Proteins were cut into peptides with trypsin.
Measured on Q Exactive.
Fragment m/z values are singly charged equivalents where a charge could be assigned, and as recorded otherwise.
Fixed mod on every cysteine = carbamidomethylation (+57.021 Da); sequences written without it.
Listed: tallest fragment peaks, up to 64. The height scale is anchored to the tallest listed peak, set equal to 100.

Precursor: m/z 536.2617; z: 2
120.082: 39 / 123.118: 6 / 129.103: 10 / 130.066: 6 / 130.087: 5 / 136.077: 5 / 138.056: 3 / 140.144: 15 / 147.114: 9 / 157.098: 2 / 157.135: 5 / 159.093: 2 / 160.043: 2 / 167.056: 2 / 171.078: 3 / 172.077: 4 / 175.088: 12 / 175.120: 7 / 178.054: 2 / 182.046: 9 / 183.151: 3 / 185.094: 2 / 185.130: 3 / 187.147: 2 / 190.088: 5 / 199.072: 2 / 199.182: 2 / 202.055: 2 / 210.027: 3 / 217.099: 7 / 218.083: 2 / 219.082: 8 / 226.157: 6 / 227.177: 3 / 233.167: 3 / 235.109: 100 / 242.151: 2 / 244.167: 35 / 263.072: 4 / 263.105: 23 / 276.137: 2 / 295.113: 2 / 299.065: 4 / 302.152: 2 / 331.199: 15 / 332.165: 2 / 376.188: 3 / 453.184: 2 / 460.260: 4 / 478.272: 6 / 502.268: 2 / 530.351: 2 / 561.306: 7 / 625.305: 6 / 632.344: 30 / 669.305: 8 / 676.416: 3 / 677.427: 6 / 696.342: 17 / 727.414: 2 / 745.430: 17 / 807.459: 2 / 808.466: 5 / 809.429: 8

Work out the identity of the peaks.
120.08 (immonium F), 129.10 (y1-H2O+), 130.09 (y1-NH3+), 147.11 (y1+), 157.10 (int SP-CO), 157.14 (int LA-CO), 185.09 (int SP), 185.13 (int LA), 219.08 (int AM(ox)), 226.16 (y2-H2O+), 235.11 (a2+), 244.17 (y2+), 263.11 (b2+), 295.11 (int M(ox)F), 331.20 (y3+), 332.17 (int LAM(ox)), 376.19 (b3+), 453.18 (int AM(ox)FS), 460.26 (y4-H2O+), 478.27 (y4+), 561.31 (y5-CH4SO+), 625.31 (y5+), 632.34 (y6-CH4SO+), 696.34 (y6+), 745.43 (y7-CH4SO+), 809.43 (y7+)

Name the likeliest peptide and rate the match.
DFLAM(ox)FSPK
Match confidence: 0.99
Competing matches: none in contention

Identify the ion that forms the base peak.
Peak at m/z 235.109, assigned a2+: the first 2 residues (DF), charge 1+, minus CO.

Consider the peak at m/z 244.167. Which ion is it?
For m/z 244.167, the assignment is y2+: the last 2 residues (PK), charge 1+.

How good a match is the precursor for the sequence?
Theoretical m/z 536.2626; mass error -1.7 ppm.